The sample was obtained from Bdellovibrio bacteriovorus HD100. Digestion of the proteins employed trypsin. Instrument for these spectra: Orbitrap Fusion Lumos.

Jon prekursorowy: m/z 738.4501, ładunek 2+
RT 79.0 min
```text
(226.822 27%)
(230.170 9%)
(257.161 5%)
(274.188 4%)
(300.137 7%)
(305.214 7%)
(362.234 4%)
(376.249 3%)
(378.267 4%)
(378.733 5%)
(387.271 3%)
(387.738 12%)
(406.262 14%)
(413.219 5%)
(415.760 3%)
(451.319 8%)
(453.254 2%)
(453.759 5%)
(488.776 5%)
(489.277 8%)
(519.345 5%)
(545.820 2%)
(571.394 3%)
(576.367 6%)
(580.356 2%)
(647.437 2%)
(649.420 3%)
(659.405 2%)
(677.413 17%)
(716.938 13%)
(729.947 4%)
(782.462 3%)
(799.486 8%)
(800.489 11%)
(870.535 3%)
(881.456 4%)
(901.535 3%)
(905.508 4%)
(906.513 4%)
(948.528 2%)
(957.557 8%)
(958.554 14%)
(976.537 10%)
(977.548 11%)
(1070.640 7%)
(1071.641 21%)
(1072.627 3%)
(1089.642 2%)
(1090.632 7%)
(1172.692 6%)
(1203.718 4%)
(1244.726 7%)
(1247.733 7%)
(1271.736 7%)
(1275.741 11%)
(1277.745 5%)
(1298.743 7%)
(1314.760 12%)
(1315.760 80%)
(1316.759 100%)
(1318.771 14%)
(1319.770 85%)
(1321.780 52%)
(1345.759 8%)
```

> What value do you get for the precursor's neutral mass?
1474.886 Da, i.e. (m/z − 1.00728) × 2.

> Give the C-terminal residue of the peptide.
The residue is arginine (R).

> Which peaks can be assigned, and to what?
b4 = 677.413, b1 = 406.262, b7 isotope = 977.548, b7 = 976.537, y9 = 957.557, y7 = 799.486, y10 = 1070.640, tag ion = 305.214, b3 = 576.367, b2 = 519.345, y2-NH3 = 257.161, b6 isotope = 906.513, b6 = 905.508, y2 = 274.188, a1 = 378.267, y5 = 571.394, y3 = 387.271, y7-NH3 = 782.462, a4 = 649.420, b4-H2O = 659.405

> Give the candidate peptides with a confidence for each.
(tmtpro)-TLGTPMAIIVR (confidence 0.99)